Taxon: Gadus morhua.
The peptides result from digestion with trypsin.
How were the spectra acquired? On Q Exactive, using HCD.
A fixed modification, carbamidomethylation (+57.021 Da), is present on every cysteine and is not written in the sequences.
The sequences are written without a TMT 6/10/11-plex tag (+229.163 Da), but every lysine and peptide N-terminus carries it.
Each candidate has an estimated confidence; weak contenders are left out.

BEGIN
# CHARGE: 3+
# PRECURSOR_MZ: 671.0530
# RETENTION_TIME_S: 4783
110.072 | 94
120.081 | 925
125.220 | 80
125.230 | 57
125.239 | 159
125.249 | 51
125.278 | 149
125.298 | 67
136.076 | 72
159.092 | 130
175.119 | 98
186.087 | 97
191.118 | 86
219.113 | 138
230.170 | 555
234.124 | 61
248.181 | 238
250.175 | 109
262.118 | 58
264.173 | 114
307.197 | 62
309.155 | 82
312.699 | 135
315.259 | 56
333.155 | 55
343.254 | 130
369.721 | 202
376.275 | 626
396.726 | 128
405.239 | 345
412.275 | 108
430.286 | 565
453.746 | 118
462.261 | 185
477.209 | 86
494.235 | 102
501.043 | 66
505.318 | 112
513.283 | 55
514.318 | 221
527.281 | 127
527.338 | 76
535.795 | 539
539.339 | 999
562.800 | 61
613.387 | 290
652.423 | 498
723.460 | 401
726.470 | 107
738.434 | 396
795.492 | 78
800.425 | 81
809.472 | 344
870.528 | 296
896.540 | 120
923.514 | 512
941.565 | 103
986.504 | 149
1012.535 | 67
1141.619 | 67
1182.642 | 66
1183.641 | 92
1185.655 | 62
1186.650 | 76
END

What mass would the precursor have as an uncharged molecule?
2010.137 Da, found by subtracting 1.00728 from the m/z and multiplying the difference by 3.

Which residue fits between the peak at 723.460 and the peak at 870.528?
They sit 147.068 apart, and that matches phenylalanine (F) (residue mass 147.068).

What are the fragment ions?
539.339 = y2 | 120.081 = imm. F | 376.275 = y1 | 430.286 = b2 | 230.170 = cleaved tag | 923.514 = b7 | 652.423 = y3 | 723.460 = y4 | 738.434 = b5 | 809.472 = b6 | 870.528 = y5 | 219.113 = internal FA | 343.254 = b1 | 412.275 = b2-H2O | 941.565 = y6 | 494.235 = internal PPNAN | 186.087 = internal NA | 191.118 = internal FA-CO | 309.155 = internal PPN | 527.338 = b3 | 1186.650 = y8-NH3 isotope | 136.076 = imm. Y | 1141.619 = b9 | 1185.655 = y8-NH3 | 234.124 = internal NF-CO | 262.118 = internal NF | 315.259 = a1 | 333.155 = internal ANF

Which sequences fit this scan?
LSPPNANFAFALYK (0.99)

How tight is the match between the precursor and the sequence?
Since the calculated m/z is 671.0521, the error works out to +1.4 ppm.